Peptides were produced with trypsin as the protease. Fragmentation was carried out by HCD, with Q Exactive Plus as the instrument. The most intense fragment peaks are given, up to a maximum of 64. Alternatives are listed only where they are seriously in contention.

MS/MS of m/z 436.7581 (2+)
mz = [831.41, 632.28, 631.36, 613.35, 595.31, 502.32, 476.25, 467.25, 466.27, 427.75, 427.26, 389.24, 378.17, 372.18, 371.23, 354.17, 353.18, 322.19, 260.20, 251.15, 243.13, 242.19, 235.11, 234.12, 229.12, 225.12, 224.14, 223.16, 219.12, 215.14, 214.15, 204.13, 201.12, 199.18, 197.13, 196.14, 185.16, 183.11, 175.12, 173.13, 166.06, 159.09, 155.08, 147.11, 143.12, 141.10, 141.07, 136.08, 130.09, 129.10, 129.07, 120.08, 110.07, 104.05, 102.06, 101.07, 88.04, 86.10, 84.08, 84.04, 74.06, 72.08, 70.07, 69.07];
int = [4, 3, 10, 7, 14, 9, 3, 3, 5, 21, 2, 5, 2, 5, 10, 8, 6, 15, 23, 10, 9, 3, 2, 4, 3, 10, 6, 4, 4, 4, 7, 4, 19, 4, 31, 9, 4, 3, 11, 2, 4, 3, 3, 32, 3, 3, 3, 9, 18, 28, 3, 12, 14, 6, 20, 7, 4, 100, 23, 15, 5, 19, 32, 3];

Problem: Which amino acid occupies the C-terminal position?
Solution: That is lysine (K).

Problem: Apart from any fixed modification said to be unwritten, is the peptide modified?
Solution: No, nothing to report.

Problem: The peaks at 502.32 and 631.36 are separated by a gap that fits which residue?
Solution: The gap equals 129.04 and corresponds to glutamate (E), which has a residue mass of 129.04.

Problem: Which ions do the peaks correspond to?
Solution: 147.11: y1 +K; 260.20: y2 +L; 389.24: y3 +E; 502.32: y4 +L; 631.36: y5 +E; 129.10: y1-H2O; 130.09: y1-NH3; 242.19: y2-H2O; 371.23: y3-H2O; 613.35: y5-H2O; 224.14: b2-H2O; 225.12: b2-NH3; 353.18: b3-H2O; 354.17: b3-NH3; 466.27: b4-H2O; 467.25: b4-NH3; 595.31: b5-H2O; 101.07: a1; 214.15: a2; 427.75: p-H2O++; 215.14: int LE-CO; 243.13: int LE; 372.18: int ELE; 84.04: E-H2O immonium; 84.08: K-NH3 immonium; 86.10: L/I immonium; 102.06: E immonium

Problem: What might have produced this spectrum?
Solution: {"QLELELK": "very likely", "QLELEIK": "long shot"}
Leucine and isoleucine cannot be told apart here.

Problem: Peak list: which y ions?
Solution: y1, y2, y3, y4 and y5.

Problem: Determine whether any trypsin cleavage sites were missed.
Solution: Missed cleavages: none.

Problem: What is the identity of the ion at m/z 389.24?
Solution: You are looking at y3 at m/z 389.24, which corresponds to the last 3 residues (ELK), charge 1+.

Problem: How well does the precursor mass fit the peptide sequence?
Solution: Using the theoretical m/z of 436.7580, one obtains an error of +0.2 ppm.